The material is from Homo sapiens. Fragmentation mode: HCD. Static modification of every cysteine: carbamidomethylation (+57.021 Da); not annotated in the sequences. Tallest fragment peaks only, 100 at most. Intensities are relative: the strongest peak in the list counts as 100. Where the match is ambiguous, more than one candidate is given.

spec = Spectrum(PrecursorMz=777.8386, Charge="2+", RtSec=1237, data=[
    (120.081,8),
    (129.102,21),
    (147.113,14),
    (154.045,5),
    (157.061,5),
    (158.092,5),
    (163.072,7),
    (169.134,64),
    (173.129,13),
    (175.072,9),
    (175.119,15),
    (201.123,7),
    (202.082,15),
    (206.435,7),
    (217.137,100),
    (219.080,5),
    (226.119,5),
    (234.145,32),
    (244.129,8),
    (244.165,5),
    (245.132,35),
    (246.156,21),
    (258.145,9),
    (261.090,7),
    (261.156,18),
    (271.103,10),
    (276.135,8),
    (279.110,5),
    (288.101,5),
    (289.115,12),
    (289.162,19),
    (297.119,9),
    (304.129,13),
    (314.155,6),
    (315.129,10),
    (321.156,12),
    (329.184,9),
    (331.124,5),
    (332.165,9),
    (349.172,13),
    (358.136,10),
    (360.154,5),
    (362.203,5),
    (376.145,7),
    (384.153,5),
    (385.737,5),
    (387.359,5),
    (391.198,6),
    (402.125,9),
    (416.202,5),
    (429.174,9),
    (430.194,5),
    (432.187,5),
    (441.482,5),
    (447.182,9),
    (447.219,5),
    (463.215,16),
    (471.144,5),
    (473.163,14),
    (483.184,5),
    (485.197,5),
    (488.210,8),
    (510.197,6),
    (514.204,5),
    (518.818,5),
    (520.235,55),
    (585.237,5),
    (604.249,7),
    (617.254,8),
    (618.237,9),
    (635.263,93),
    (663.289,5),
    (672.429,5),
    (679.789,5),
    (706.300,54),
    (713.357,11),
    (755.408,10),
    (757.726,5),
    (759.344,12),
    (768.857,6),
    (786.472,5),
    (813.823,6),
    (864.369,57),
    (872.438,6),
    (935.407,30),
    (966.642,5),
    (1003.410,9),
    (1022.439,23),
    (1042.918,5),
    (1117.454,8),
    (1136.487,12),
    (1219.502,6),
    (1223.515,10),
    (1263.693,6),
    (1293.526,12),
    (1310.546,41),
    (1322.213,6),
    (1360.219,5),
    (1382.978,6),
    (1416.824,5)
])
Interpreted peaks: 129.102 is y(1)-18, 147.113 is y(1), 157.061 is SS-18 internal, 175.072 is SS internal, 202.082 is SN internal, 217.137 is a(2), 219.080 is MS internal, 234.145 is y(2), 245.132 is b(2), 271.103 is SSN-18 internal, 289.115 is SSN internal, 314.155 is b(3)-18, 315.129 is AAN[Deamidated]G internal, 332.165 is b(3), 349.172 is y(3), 358.136 is AN[Deamidated]GN internal, 360.154 is SNSA internal, 376.145 is SSNS internal, 402.125 is N[Deamidated]GND internal, 463.215 is y(4), 520.235 is y(5), 617.254 is y(6)-18, 618.237 is y(6)-17, 635.263 is y(6), 706.300 is y(7), 864.369 is y(9), 935.407 is y(10), 1022.439 is y(11), 1136.487 is y(12), 1223.515 is y(13), 1293.526 is y(14)-17, 1310.546 is y(14)
Interpretation: IMSSNSASAAN[Deamidated]GNDSK
Posterior probability: 99%
Monoisotopic mass: 1553.6628 Da
Bond coverage: 13 of 15
From protein: Polypyrimidine tract-binding protein 1 (PTBP1, P26599)
Protein positions: 30-45